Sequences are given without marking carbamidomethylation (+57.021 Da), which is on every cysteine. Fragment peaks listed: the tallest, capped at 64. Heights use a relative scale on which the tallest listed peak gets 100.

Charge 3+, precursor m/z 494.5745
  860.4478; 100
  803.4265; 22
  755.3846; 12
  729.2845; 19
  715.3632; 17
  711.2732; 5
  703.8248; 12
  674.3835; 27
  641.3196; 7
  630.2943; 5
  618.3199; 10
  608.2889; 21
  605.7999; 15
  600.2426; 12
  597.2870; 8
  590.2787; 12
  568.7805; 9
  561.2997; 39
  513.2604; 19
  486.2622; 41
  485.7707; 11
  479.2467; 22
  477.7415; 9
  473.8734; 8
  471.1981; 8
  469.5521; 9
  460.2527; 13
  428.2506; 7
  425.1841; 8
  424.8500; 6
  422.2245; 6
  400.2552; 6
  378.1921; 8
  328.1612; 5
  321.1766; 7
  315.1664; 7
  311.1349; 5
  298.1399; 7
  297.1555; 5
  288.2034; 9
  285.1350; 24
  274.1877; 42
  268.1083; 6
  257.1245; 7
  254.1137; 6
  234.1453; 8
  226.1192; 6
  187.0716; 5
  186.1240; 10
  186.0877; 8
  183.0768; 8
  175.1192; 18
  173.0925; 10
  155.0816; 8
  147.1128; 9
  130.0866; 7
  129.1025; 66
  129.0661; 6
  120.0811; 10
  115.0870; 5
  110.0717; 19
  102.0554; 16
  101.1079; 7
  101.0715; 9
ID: EAAGQAAQHNSELR - near certain
Formula: C59H96N22O23
Monoisotopic mass: 1480.7019 Da
Mass error: -0.1 ppm
Intensity explained: 23%
Cleavages seen: 8 of 13
Protein: GRIP and coiled-coil domain-containing protein 2 (Gcc2, Q8CHG3)
Organism: Mus musculus
Precursor neutral mass: 1480.702 Da
Stretches of unproven order: E1-A2, G4-Q5, A7-Q8, N10-E12
Fragment matches:
* 101.0715 = imm(Q)
* 102.0554 = a_1
* 110.0717 = imm(H)
* 173.0925 = a_2
* 175.1192 = y_1
* 183.0768 = b_2-18
* 254.1137 = b_3-18
* 257.1245 = internal-AGQ
* 288.2034 = y_2
* 311.1349 = b_4-18
* 328.1612 = internal-AAGQ
* 378.1921 = y_6^2+
* 477.7415 = y_8^2+
* 513.2604 = y_9^2+
* 568.7805 = y_10-17^2+
* 597.2870 = y_11-17^2+
* 605.7999 = y_11^2+
* 618.3199 = y_5
* 641.3196 = y_12^2+
* 755.3846 = y_6
Likely also present: KGEITGEVR/2 at m/z 494.77, with b_2 186.1240, y_2 274.1877, b_3 315.1664, b_4 428.2506, y_4 460.2527, y_5 561.2997, y_6 674.3835, b_7 715.3632, y_7 803.4265, y_8 860.4478

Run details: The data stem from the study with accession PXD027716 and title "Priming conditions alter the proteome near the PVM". Source organism: Mus musculus. Cleaved with trypsin. Spectra from Q Exactive HF, fragmentation method HCD.